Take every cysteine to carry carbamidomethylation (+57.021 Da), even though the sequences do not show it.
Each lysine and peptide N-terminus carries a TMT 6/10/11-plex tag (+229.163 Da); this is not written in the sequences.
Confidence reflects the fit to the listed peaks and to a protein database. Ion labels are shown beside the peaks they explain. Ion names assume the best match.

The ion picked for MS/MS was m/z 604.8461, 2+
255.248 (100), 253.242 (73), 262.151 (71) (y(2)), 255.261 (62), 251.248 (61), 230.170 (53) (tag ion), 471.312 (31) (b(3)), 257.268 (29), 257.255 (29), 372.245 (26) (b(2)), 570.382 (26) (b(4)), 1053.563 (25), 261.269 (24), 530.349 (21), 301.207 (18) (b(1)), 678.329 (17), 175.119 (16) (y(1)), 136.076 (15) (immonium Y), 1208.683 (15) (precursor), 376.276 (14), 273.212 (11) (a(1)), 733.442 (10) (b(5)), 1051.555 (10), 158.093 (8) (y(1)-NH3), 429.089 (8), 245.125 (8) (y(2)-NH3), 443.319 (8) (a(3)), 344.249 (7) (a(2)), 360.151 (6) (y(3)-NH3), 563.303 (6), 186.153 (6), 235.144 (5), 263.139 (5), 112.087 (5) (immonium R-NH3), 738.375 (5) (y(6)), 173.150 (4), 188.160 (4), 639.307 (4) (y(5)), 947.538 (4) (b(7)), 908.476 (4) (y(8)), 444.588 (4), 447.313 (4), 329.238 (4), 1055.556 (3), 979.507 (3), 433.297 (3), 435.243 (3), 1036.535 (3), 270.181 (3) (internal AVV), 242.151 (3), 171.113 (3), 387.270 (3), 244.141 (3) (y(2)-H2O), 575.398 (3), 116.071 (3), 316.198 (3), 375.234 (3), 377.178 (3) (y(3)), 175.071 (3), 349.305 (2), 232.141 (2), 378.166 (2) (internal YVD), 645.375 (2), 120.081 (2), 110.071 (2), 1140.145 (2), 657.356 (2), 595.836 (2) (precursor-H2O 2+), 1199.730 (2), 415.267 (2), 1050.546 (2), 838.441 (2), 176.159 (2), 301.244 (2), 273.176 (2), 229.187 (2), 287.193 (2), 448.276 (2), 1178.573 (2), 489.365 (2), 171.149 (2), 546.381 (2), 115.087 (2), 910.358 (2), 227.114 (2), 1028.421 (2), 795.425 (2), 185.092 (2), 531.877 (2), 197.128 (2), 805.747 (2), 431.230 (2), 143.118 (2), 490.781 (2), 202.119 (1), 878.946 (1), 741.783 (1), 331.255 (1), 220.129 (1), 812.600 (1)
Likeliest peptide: AAVVYVDSR
Probability correct: 99%
Close rivals: none
Mods: only the fixed ones
Calculated monoisotopic mass: 1207.6764 Da
Error: +1.0 ppm
Explained intensity: 37%
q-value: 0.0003
Protein's organism: Cyprinodon variegatus
Observed mass: 1207.678 Da
Residues whose order the peaks leave open: none

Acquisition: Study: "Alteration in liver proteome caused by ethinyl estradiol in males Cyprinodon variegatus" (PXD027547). The origin of the sample is Cyprinodon variegatus. Sample details: run type: fraction series; material: liver; sex: male; TMT mix: 5 ethinyl estradiol 100 ng/L pools and 5 solvent control (DMSO) pools; time: 7 days exposure. Proteins were cut into peptides with trypsin. The data come from LTQ Orbitrap Elite.